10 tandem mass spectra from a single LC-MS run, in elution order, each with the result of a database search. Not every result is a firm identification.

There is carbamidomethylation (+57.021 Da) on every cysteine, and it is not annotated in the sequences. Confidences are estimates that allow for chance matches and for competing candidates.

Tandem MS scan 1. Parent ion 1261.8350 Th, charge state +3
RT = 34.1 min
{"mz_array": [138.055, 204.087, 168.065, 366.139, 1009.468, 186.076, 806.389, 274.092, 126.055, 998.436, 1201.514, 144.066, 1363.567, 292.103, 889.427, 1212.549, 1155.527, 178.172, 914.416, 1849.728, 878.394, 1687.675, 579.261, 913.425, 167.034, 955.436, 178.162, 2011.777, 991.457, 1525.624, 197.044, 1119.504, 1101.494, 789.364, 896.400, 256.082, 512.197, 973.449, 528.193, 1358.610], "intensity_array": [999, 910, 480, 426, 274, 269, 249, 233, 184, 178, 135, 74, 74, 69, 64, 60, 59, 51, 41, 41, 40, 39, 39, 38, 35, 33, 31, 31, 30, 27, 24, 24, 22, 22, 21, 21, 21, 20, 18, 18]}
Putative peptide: not identified
Observed mass: 3782.483 Da

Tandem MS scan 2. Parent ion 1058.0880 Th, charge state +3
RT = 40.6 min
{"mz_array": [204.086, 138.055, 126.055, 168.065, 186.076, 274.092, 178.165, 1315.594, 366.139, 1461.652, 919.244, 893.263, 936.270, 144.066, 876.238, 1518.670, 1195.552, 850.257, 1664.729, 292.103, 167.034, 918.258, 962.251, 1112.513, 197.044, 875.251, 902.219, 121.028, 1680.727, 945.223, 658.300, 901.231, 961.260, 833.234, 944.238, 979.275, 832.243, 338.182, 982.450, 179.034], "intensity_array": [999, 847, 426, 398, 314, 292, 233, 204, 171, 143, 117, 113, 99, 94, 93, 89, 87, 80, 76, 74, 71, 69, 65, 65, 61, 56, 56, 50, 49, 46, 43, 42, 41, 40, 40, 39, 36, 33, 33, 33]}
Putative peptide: unassigned
Observed mass: 3171.242 Da

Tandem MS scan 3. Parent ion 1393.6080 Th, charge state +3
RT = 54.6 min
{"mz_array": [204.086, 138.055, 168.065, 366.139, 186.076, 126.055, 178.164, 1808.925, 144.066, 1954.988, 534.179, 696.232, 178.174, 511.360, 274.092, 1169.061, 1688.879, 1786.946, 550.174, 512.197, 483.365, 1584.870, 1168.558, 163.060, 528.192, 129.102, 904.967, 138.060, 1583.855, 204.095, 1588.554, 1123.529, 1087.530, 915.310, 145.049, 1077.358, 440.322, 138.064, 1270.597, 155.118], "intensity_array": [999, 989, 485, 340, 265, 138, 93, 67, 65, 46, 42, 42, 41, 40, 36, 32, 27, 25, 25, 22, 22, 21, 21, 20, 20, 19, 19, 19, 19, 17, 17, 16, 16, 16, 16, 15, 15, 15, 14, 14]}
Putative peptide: none found
Observed mass: 4177.802 Da

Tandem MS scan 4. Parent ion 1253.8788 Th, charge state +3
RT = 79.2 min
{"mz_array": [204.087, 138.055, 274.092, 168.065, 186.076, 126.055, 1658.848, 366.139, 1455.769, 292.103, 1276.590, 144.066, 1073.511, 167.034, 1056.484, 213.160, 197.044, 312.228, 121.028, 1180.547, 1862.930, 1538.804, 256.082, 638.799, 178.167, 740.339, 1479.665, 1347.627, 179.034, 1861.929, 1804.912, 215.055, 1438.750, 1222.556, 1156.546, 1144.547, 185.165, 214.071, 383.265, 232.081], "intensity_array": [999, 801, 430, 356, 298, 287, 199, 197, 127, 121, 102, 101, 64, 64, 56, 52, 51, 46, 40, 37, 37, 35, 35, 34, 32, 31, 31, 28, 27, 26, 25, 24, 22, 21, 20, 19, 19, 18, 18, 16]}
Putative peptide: VLVAPPSEEAN(+2303.84)TTK
Conf.: 0.90
Mass error: +3.2 ppm
Matched intensity: 81%
Observed mass: 3758.615 Da
Residues whose order the peaks leave open: V1-L2, P5-K14
Fragment ions: 1073.511 [y10], 1144.547 [y11 +A], 213.160 [b2 +VL], 312.228 [b3 +V], 383.265 [b4 +A], 1056.484 [y10-NH3], 185.165 [a2], 138.055 [oxonium HexNAc fragment], 144.066 [oxonium HexNAc fragment], 168.065 [oxonium HexNAc-2H2O], 186.076 [oxonium HexNAc-H2O], 204.087 [oxonium HexNAc], 274.092 [oxonium NeuAc-H2O], 292.103 [oxonium NeuAc], 366.139 [oxonium HexHexNAc], 1455.769 [Y0], 1658.848 [Y1], 1804.912 [Y1+Fuc], 1861.929 [Y2], 1862.930 [Y2 13C]

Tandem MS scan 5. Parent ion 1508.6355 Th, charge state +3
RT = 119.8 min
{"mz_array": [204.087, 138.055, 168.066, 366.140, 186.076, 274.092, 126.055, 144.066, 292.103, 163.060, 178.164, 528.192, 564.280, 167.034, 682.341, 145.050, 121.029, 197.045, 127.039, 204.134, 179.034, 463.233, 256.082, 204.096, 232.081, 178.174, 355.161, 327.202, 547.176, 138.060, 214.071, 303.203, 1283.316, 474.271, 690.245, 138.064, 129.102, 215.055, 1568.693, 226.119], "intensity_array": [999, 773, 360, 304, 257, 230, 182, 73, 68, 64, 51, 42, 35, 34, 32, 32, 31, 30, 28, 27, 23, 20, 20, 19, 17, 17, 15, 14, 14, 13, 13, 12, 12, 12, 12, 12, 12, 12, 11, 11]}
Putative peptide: unassigned
Observed mass: 4522.885 Da

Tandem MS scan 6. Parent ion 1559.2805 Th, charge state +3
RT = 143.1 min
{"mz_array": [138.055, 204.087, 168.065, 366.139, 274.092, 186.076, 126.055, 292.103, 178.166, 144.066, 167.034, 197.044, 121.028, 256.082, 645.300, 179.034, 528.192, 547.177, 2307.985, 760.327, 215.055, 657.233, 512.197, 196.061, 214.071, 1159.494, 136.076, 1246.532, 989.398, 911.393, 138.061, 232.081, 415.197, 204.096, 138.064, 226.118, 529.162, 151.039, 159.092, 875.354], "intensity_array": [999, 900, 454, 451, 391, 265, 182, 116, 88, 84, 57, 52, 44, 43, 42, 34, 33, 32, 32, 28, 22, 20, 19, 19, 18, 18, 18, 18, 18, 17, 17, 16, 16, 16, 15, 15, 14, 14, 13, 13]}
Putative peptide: no peptide assigned
Observed mass: 4674.820 Da

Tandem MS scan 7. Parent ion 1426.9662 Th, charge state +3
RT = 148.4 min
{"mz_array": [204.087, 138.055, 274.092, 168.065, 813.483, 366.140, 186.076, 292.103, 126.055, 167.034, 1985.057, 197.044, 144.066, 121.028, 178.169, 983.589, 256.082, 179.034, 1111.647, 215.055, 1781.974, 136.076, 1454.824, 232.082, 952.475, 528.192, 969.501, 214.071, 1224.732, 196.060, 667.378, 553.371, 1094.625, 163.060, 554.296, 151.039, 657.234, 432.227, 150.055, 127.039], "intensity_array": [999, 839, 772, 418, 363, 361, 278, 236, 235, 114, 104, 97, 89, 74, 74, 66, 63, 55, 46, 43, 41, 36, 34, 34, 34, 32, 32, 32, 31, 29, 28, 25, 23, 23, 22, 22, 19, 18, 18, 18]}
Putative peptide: NNVTEIQGIPGAASGLIK, glycosylated (about 2497 Da of glycan, composition uncertain)
Conf.: 0.90
Observed mass: 4277.877 Da
Fragment ions: 813.483 [y9], 983.589 [y11 +GI], 1111.647 [y12 +Q], 1224.732 [y13 +I], 1454.824 [y15 +TE], 969.501 [b9], 1094.625 [y12-NH3], 952.475 [b9-NH3], 138.055 [oxonium HexNAc fragment], 144.066 [oxonium HexNAc fragment], 168.065 [oxonium HexNAc-2H2O], 186.076 [oxonium HexNAc-H2O], 204.087 [oxonium HexNAc], 274.092 [oxonium NeuAc-H2O], 292.103 [oxonium NeuAc], 366.140 [oxonium HexHexNAc], 528.192 [oxonium Hex2HexNAc], 657.234 [oxonium HexHexNAcNeuAc], 1781.974 [Y0], 1985.057 [Y1]

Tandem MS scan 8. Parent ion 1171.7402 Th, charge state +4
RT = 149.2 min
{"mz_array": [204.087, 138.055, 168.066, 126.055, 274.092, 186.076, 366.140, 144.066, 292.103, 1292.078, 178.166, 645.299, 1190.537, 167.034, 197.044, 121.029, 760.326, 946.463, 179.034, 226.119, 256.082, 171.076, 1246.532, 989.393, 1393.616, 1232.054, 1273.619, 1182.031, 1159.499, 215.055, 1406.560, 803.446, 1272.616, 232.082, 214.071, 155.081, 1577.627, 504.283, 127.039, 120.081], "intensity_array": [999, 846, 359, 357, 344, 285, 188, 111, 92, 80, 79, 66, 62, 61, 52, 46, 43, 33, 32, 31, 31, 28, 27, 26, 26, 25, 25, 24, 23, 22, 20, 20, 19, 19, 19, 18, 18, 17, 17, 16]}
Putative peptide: FKLDWLGNCSGLNDDSYGYR plus an N-glycan near 2304 Da; its composition is open
Conf.: 0.90
Observed mass: 4682.932 Da
Fragment ions: 645.299 [y5], 760.326 [y6 +D], 989.393 [y8 +ND], 1159.499 [y10 +GL], 1246.532 [y11 +S], 1406.560 [y12 +C], 1577.627 [y14 +GN], 504.283 [b4], 803.446 [b6 +WL], 138.055 [oxonium HexNAc fragment], 144.066 [oxonium HexNAc fragment], 168.066 [oxonium HexNAc-2H2O], 186.076 [oxonium HexNAc-H2O], 204.087 [oxonium HexNAc], 274.092 [oxonium NeuAc-H2O], 292.103 [oxonium NeuAc], 366.140 [oxonium HexHexNAc], 1190.537 [Y0^2], 1292.078 [Y1^2], 1393.616 [Y2^2], 120.081 [imm. F]

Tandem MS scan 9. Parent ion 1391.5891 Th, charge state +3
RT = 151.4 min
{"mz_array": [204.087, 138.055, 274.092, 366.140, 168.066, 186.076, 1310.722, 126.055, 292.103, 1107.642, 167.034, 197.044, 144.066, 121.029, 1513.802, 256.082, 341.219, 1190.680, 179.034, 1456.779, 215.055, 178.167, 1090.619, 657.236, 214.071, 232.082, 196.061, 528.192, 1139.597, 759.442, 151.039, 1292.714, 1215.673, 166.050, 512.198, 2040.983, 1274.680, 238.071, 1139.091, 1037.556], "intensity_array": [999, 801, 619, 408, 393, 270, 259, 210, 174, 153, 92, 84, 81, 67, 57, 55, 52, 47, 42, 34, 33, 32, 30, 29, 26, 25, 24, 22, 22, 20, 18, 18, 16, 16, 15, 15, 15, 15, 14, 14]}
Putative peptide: not identified
Observed mass: 4171.745 Da

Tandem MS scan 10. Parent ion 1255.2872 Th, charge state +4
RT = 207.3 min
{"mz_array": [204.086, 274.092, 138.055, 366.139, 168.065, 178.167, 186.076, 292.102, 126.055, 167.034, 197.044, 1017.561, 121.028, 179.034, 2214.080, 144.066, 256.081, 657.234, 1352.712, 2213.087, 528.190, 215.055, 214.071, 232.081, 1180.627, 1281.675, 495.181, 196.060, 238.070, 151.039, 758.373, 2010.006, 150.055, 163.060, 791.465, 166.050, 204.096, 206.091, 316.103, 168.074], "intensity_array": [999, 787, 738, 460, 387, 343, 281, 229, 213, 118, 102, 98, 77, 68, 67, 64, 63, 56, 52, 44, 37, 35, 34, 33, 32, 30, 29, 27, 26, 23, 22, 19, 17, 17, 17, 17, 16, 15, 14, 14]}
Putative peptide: EENATIATYPEFGVLDLK, glycosylated (about 3008 Da of glycan, composition uncertain)
Conf.: 0.90
Observed mass: 5017.120 Da
Fragment ions: 791.465 [y7], 1017.561 [y9 +PE], 1180.627 [y10 +Y], 1281.675 [y11 +T], 1352.712 [y12 +A], 138.055 [oxonium HexNAc fragment], 144.066 [oxonium HexNAc fragment], 168.065 [oxonium HexNAc-2H2O], 186.076 [oxonium HexNAc-H2O], 204.086 [oxonium HexNAc], 274.092 [oxonium NeuAc-H2O], 292.102 [oxonium NeuAc], 366.139 [oxonium HexHexNAc], 528.190 [oxonium Hex2HexNAc], 657.234 [oxonium HexHexNAcNeuAc], 2010.006 [Y0], 2213.087 [Y1], 2214.080 [Y1 13C]

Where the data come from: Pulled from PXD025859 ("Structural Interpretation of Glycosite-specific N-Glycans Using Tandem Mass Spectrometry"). Proteins reduced (DTT), alkylated (iodoacetamide), trypsin digested twice, desalted on C18/HLB; intact glycopeptides enriched by Oasis MAX and/or ZIC-HILIC in different orders; some treated with exoglycosidases; LC-MS/MS on Orbitrap Fusion Lumos with stepped collision energy. Sample conditions: organism: Mus musculus; material: brain; treatment: untreated; extract: C18 desalting, MAX then HILIC glycopeptide enrichment. The digesting enzyme was trypsin. Tandem mass spectra were obtained on Orbitrap Fusion Lumos by means of HCD fragmentation.